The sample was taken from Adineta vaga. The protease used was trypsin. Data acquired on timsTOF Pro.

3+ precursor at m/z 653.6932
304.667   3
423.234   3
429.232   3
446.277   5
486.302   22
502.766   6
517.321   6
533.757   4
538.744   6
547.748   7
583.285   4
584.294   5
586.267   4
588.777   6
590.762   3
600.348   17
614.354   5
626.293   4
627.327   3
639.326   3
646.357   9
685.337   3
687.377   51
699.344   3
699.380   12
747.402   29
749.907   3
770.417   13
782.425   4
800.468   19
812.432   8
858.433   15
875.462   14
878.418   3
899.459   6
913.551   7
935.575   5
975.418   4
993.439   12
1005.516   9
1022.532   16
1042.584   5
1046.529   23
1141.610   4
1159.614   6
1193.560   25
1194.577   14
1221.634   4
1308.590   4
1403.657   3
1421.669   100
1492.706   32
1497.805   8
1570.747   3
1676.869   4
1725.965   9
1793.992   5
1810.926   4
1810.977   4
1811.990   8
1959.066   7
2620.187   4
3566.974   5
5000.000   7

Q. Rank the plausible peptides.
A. FSLITHAFELLSNPTLR
Est. probability: 99%

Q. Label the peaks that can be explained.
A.
| m/z | ion |
|---|---|
| 486.302 | y4 |
| 600.348 | y5 |
| 687.377 | y6 |
| 800.468 | y7 |
| 913.551 | y8 |
| 1042.584 | y9 |
| 749.907 | y13 2+ |
| 1811.990 | y16 |
| 699.380 | b6 |
| 770.417 | b7 |
| 1046.529 | b9 |
| 1159.614 | b10 |
| 1793.992 | y16-H2O |
| 1141.610 | b10-H2O |
| 1959.066 | parent |
| 423.234 | internal ITHA |

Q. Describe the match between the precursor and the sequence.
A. Theoretical m/z 653.6948; mass error -2.4 ppm.